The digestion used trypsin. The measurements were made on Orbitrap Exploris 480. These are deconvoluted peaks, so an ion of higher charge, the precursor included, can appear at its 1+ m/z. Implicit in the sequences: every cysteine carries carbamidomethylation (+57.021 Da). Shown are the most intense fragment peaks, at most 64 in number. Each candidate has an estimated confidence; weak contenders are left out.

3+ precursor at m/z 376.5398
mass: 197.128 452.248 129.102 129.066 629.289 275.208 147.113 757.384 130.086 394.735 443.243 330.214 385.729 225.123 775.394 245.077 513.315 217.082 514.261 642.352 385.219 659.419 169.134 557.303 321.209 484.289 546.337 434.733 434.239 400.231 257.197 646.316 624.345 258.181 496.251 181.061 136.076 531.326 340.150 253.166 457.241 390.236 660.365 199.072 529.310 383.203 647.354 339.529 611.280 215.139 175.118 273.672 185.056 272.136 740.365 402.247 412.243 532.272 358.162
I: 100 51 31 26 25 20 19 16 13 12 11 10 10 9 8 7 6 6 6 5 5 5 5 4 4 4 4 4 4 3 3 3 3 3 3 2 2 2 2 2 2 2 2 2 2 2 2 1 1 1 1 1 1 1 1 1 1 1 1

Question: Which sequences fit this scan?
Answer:
#1 (-17.03)-QIDEIRDKK - 99%

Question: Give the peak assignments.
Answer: y1 147.113 | y2 275.208 | y3 390.236 | y4 546.337 | y4++ 273.672 | y5 659.419 | y5++ 330.214 | y6++ 394.735 | y7++ 452.248 | y8+++ 339.529 | b2 225.123 | b3 340.150 | y1-H2O 129.102 | y1-NH3 130.086 | y2-H2O 257.197 | y2-NH3 258.181 | y4-NH3 529.310 | y5-H2O++ 321.209 | y6-H2O++ 385.729 | y7-H2O++ 443.243 | a2 197.128 | int. DE-CO 217.082 | int. DE 245.077 | int. RD 272.136 | int. IDE 358.162 | int. IRD 385.219 | int. RDK 400.231 | int. IRDK 513.315 | int. DEIR 514.261